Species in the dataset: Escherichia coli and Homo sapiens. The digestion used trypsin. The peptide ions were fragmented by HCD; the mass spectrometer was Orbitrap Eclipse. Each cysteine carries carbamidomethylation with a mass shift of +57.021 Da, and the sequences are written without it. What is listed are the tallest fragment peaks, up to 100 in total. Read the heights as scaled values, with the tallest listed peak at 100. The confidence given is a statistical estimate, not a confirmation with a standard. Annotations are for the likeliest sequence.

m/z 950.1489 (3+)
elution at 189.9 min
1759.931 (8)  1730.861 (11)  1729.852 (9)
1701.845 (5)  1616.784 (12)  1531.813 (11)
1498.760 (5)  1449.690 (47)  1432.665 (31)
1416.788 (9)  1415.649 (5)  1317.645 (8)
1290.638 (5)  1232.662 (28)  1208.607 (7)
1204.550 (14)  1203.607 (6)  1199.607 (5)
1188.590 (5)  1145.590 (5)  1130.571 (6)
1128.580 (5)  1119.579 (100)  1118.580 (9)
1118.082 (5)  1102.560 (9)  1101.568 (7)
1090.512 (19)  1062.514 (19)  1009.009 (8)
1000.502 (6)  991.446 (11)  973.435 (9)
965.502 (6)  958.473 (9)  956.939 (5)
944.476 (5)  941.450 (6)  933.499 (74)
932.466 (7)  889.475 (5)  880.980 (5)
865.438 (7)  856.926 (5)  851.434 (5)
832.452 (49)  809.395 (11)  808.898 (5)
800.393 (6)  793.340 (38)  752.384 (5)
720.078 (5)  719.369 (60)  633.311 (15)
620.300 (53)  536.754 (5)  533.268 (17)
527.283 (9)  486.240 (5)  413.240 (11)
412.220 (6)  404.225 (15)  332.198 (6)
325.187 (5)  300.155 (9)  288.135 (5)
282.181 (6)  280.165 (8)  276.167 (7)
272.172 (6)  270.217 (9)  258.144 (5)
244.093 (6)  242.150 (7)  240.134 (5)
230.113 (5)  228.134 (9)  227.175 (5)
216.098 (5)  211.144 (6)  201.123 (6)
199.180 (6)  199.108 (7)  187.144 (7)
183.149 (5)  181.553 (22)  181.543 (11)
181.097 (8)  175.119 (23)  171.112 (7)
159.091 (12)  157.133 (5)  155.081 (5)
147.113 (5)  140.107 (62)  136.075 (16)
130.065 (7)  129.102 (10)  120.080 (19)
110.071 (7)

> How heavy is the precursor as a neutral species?
2847.425 Da, found by subtracting 1.00728 from the m/z and multiplying the difference by 3.

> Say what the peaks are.
120.080 = Imm-F, 159.091 = Imm-W, 171.112 = int(PT-CO), 175.119 = y1, 181.097 = int(PT-H2O), 199.108 = int(PT), 201.123 = int(TV), 216.098 = int(QS), 228.134 = int(NL), 230.113 = int(QT), 276.167 = y2, 288.135 = int(WT), 300.155 = int(DK(prop)), 404.225 = y3, 412.220 = int(PTVN), 413.240 = int(LDK(prop)), 486.240 = b4, 527.283 = int(NLDK(prop)), 533.268 = y4, 536.754 = b9-H2O²⁺, 620.300 = y5, 633.311 = b5, 719.369 = y6, 793.340 = b6, 808.898 = b13²⁺, 832.452 = y7, 856.926 = b14-NH3²⁺, 865.438 = b14²⁺, 933.499 = y8, 944.476 = p-NH3³⁺, 958.473 = b15²⁺, 973.435 = b8-H2O, 991.446 = b8, 1009.009 = b16²⁺, 1062.514 = a9, 1090.512 = b9, 1101.568 = y9-H2O, 1102.560 = y9-NH3, 1119.579 = y9, 1204.550 = b10, 1232.662 = y10, 1317.645 = b11, 1415.649 = b12-NH3, 1416.788 = y11, 1432.665 = b12, 1531.813 = y12, 1616.784 = b13

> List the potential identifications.
RNQSFCPTVNLDK(prop)LWTLVSEQTR 0.90

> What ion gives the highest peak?
What appears at m/z 1119.579 is y9, namely the last 9 residues (WTLVSEQTR), charge 1+.

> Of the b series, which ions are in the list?
b4, b5, b6, b8, b9, b10, b11, b12, b13, b14, b15 and b16.